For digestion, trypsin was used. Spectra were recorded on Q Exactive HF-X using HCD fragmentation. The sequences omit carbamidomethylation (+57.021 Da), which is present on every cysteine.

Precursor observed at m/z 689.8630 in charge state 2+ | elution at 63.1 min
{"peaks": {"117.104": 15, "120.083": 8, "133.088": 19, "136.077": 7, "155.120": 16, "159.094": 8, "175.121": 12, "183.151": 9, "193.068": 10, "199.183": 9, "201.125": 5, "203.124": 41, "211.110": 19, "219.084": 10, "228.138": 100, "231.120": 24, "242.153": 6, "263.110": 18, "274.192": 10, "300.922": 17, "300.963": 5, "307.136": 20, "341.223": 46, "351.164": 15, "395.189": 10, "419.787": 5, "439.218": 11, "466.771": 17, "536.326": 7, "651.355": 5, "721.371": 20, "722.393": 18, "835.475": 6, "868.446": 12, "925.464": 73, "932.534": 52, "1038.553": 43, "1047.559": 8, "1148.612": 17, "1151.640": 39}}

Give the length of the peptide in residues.
Residue count: 12.

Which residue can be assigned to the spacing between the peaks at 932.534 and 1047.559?
With a residue mass of 115.027, aspartate (D) matches the gap of 115.025.

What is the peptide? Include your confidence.
VMTDPIADFLTR 0.99

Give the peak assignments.
ion	m/z
imm(F)	120.08
y1	175.12
a2	203.12
b2	231.12
y8²⁺	466.77
y4	536.33
y5	651.36
y6	722.39
y7	835.48
y8	932.53
y9	1047.56
y10	1148.61
Probably mixed in: VQLIGFGNFEVR/2 at m/z 689.88, with b2 228.14, y2 274.19, b3 341.22, y6 721.37, y7 868.45, y8 925.46, y9 1038.55, y10 1151.64